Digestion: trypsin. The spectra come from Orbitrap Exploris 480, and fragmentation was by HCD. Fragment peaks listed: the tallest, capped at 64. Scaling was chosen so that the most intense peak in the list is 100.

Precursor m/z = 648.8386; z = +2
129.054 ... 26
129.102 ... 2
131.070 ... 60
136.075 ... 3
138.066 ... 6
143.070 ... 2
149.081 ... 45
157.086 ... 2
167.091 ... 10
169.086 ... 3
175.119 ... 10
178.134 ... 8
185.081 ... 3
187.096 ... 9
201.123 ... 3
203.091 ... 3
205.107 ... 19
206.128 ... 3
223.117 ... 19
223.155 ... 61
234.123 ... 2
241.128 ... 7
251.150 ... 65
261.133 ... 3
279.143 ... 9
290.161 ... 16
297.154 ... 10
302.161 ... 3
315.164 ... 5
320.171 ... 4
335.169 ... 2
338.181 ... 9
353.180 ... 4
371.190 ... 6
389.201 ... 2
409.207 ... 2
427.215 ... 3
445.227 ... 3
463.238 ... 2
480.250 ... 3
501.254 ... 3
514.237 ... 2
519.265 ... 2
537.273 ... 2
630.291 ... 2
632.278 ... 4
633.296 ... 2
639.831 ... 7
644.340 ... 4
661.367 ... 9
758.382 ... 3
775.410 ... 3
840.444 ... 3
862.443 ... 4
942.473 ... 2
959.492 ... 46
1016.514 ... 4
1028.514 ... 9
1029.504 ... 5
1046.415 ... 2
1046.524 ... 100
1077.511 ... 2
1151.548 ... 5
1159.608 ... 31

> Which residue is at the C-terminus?
Arginine, written R.

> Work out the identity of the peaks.
175.12 (y1), 661.37 (y5), 775.41 (y6), 862.44 (y7), 959.49 (y8), 480.25 (y8++), 1046.52 (y9), 1159.61 (y10), 251.15 (b2), 338.18 (b3), 644.34 (y5-NH3), 758.38 (y6-NH3), 942.47 (y8-NH3), 1028.51 (y9-H2O), 1029.50 (y9-NH3), 320.17 (b3-H2O), 223.16 (a2), 639.83 (precursor-H2O++), 201.12 (internal LS)

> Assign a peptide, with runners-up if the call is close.
1. HLSPSNPFLER - secure